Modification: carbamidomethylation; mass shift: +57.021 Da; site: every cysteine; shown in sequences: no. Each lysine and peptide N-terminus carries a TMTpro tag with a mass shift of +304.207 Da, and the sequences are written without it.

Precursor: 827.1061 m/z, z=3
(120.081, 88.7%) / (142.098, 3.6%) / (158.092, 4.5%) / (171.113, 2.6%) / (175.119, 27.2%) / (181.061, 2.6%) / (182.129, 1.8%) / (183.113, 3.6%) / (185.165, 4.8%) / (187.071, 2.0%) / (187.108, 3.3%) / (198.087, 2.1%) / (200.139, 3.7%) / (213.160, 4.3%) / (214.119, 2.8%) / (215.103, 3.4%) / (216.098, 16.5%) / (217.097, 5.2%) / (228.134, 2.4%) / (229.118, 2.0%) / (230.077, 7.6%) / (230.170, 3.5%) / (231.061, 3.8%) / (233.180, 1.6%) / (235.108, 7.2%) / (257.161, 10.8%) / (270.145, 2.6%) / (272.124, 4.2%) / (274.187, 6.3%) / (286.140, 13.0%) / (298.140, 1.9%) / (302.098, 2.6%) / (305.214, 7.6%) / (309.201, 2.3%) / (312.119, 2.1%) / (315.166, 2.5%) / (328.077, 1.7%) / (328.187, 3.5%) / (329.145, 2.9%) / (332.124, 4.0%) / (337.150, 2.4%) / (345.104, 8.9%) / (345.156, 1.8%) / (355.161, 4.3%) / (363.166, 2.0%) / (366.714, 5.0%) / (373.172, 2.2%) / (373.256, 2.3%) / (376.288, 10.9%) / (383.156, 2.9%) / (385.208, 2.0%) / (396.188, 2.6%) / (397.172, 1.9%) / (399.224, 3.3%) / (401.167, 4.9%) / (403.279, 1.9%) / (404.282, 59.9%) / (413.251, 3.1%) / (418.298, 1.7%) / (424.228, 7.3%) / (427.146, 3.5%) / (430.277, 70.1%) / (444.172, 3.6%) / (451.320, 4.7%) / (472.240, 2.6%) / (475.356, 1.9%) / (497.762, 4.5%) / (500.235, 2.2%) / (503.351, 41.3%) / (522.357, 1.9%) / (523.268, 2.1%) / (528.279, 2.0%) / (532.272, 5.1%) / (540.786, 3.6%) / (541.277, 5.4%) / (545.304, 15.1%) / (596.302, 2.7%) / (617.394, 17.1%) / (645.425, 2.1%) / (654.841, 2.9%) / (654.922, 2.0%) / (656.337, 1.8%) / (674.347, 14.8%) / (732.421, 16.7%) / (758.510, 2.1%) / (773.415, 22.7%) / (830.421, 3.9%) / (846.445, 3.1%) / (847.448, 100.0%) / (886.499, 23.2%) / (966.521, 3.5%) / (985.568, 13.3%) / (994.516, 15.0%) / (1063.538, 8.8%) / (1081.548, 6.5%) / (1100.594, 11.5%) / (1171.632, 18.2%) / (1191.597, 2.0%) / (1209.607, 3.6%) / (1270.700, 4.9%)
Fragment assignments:
- 175.119: y1 +R
- 274.187: y2 +V
- 373.256: y3 +V
- 430.277: y4 +G
- 545.304: y5 +D
- 674.347: y6 +E
- 773.415: y7 +V
- 886.499: y8 +L
- 985.568: y9 +V
- 1100.594: y10 +D
- 1171.632: y11 +A
- 1270.700: y12 +V
- 404.282: b1 +V
- 503.351: b2 +V
- 617.394: b3 +N
- 732.421: b4 +D
- 847.448: b5 +D
- 994.516: b6 +F
- 1081.548: b7 +S
- 1209.607: b8 +Q
- 158.092: y1-NH3
- 257.161: y2-NH3
- 413.251: y4-NH3
- 528.279: y5-NH3
- 656.337: y6-H2O
- 830.421: b5-NH3
- 1063.538: b7-H2O
- 1191.597: b8-H2O
- 376.288: a1
- 475.356: a2
- 966.521: a6
- 171.113: int. VA
- 185.165: int. VL-CO
- 187.071: int. AD
- 187.108: int. DV-CO
- 198.087: int. SQ-H2O
- 200.139: int. QV-CO
- 213.160: int. VL
- 214.119: int. VN
- 215.103: int. DV
- 216.098: int. SQ
- 217.097: int. FS-H2O
- 228.134: int. QV
- 229.118: int. VE
- 230.077: int. ND
- 231.061: int. DD
- 235.108: int. FS
- 272.124: int. DGV
- 286.140: int. VAD
- 302.098: int. EDG
- 315.166: int. SQV
- 328.187: int. DVL
- 329.145: int. VND
- 345.104: int. NDD
- 345.156: int. FSQ-H2O
- 363.166: int. FSQ
- 385.208: int. VADV
- 399.224: int. ADVL
- 401.167: int. VEDG
- 444.172: int. VNDD
- 120.081: imm. F
- 305.214: cleaved tag
Call: VVNDDFSQVADVLVEDGVVR, probability 0.99
Share of listed intensity explained: 87%
Backbone bonds with an ion: 19 of 19
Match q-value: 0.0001
Source protein: Dihydropyrimidinase (Dpys, Q63150)
Taxon: Rattus norvegicus

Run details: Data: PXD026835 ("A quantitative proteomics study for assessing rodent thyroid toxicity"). Derived from Rattus norvegicus. Experimental condition: strain: Wistar (RjHan:WI), male; material: liver; fraction: 2. The enzyme used for digestion was trypsin. These are HCD spectra acquired on Q Exactive HF.